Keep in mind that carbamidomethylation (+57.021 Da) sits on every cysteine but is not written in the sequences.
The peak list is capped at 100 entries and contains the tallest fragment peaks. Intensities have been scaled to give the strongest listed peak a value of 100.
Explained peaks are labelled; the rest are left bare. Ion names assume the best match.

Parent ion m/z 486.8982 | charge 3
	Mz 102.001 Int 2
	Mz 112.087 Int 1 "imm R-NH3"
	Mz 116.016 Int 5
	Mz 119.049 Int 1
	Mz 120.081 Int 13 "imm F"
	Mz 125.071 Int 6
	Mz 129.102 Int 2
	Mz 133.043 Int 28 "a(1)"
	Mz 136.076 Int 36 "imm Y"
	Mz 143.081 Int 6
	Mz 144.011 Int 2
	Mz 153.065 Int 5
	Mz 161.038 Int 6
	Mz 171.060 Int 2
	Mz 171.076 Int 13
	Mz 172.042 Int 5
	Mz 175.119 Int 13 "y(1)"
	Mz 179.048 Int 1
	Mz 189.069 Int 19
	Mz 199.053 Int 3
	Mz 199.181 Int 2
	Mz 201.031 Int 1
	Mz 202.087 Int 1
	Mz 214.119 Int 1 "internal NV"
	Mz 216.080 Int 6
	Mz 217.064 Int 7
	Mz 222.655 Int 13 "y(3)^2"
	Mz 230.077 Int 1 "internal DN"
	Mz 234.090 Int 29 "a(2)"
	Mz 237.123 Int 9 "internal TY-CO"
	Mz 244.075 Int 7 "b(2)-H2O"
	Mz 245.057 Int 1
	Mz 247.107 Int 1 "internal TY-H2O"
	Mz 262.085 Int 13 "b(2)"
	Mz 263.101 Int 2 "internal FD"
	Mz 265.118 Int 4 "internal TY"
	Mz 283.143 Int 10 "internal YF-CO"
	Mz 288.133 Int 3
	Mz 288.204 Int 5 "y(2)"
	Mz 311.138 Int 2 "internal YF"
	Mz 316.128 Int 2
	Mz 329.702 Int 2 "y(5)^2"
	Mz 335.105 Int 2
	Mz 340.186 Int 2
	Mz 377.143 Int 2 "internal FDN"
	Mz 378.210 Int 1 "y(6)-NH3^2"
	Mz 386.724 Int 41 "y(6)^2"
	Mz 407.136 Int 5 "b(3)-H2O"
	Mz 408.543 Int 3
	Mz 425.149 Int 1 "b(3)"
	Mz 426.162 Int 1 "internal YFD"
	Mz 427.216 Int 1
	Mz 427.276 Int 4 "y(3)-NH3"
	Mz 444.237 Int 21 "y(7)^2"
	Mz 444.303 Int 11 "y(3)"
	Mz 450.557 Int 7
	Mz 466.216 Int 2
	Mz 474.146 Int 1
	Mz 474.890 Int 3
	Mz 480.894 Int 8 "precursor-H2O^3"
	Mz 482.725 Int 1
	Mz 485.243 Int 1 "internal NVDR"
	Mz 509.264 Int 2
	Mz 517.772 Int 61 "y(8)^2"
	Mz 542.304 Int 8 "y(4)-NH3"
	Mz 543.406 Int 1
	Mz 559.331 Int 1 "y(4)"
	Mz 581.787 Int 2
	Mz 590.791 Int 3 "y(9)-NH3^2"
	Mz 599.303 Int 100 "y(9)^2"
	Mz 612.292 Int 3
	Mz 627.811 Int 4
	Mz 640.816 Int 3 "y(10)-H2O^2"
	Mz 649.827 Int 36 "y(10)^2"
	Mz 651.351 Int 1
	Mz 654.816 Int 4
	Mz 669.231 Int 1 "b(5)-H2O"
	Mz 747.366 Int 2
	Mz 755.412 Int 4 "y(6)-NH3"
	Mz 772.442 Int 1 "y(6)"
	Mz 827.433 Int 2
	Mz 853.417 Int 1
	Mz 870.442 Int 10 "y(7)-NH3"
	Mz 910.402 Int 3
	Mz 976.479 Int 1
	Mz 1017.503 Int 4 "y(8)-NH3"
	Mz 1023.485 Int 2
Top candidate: CTYFDNVDRLR
P(correct): 99%
Formula: C62H95N19O20S; Calculated monoisotopic mass: 1457.6721 Da; Precursor error: +0.4 ppm; Matched intensity: 78%; Bond coverage: 10 of 10; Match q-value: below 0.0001

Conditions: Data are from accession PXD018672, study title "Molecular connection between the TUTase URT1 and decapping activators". The sample under study is from Arabidopsis thaliana. Proteolytic enzyme: trypsin.